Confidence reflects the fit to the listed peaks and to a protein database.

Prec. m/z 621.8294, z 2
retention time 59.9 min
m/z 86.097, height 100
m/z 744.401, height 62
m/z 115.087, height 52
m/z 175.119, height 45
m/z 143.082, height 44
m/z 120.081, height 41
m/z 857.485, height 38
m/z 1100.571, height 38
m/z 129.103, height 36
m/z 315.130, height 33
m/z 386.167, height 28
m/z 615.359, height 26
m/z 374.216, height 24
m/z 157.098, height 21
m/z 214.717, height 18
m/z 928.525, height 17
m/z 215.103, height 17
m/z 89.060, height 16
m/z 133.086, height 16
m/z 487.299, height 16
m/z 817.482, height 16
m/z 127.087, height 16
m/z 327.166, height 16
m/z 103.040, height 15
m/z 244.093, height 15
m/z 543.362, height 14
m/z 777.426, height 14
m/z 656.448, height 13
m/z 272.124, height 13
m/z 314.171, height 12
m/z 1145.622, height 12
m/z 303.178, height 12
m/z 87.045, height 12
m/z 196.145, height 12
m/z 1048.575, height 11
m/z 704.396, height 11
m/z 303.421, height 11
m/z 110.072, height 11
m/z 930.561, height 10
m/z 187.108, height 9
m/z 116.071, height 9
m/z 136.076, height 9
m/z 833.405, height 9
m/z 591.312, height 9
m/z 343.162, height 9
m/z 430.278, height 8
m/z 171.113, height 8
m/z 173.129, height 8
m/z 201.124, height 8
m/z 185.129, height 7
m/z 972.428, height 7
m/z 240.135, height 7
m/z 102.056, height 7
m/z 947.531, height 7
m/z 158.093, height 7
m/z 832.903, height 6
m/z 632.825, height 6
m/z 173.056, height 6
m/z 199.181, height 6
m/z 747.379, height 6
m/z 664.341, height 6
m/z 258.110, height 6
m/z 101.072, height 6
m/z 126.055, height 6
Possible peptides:
1) (carb)-VGDALEQLAQR (prob. 0.90)
Chemical formula: C51H87N17O19
Backbone bonds with an ion: 9 of 10
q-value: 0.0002
From protein: Putative 2,5-diketo-D-gluconic acid reductase (NITINOP_2687, A0A0S4KYZ1)
Residues: 54-64
Protein's organism: Candidatus Nitrospira
Order taken from the database: G2-D3
Interpreted peaks:
m/z 86.097, height 100, annotation imm(L/I)
m/z 744.401, height 62, annotation y6
m/z 115.087, height 52, annotation a1
m/z 175.119, height 45, annotation y1
m/z 143.082, height 44, annotation b1
m/z 120.081, height 41, annotation ?
m/z 857.485, height 38, annotation y7
m/z 1100.571, height 38, annotation y10
m/z 129.103, height 36, annotation ?
m/z 315.130, height 33, annotation b3
m/z 386.167, height 28, annotation b4
m/z 615.359, height 26, annotation y5
m/z 374.216, height 24, annotation y3
m/z 157.098, height 21, annotation ?
m/z 214.717, height 18, annotation ?
m/z 928.525, height 17, annotation y8
m/z 215.103, height 17, annotation ?
m/z 89.060, height 16, annotation ?
m/z 133.086, height 16, annotation ?
m/z 487.299, height 16, annotation y4
m/z 817.482, height 16, annotation ?
m/z 127.087, height 16, annotation ?
m/z 327.166, height 16, annotation ?
m/z 103.040, height 15, annotation ?
m/z 244.093, height 15, annotation internal GDA
m/z 543.362, height 14, annotation ?
m/z 777.426, height 14, annotation ?
m/z 656.448, height 13, annotation ?
m/z 272.124, height 13, annotation ?
m/z 314.171, height 12, annotation internal ALE
m/z 1145.622, height 12, annotation ?
m/z 303.178, height 12, annotation y2
m/z 87.045, height 12, annotation ?
m/z 196.145, height 12, annotation ?
m/z 1048.575, height 11, annotation ?
m/z 704.396, height 11, annotation ?
m/z 303.421, height 11, annotation ?
m/z 110.072, height 11, annotation ?
m/z 930.561, height 10, annotation ?
m/z 187.108, height 9, annotation ?
m/z 116.071, height 9, annotation ?
m/z 136.076, height 9, annotation ?
m/z 833.405, height 9, annotation ?
m/z 591.312, height 9, annotation ?
m/z 343.162, height 9, annotation ?
m/z 430.278, height 8, annotation ?
m/z 171.113, height 8, annotation ?
m/z 173.129, height 8, annotation ?
m/z 201.124, height 8, annotation ?
m/z 185.129, height 7, annotation internal AL
m/z 972.428, height 7, annotation ?
m/z 240.135, height 7, annotation ?
m/z 102.056, height 7, annotation imm(E)
m/z 947.531, height 7, annotation ?
m/z 158.093, height 7, annotation y1-17
m/z 832.903, height 6, annotation ?
m/z 632.825, height 6, annotation ?
m/z 173.056, height 6, annotation internal GD
m/z 199.181, height 6, annotation ?
m/z 747.379, height 6, annotation ?
m/z 664.341, height 6, annotation ?
m/z 258.110, height 6, annotation internal EQ
m/z 101.072, height 6, annotation imm(Q)
m/z 126.055, height 6, annotation ?

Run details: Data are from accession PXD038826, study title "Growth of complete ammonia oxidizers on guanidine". Source species: Candidatus Nitrospira inopinata. The protein sample was treated with trypsin for digestion. The instrument was Q Exactive HF, and the fragmentation method was HCD.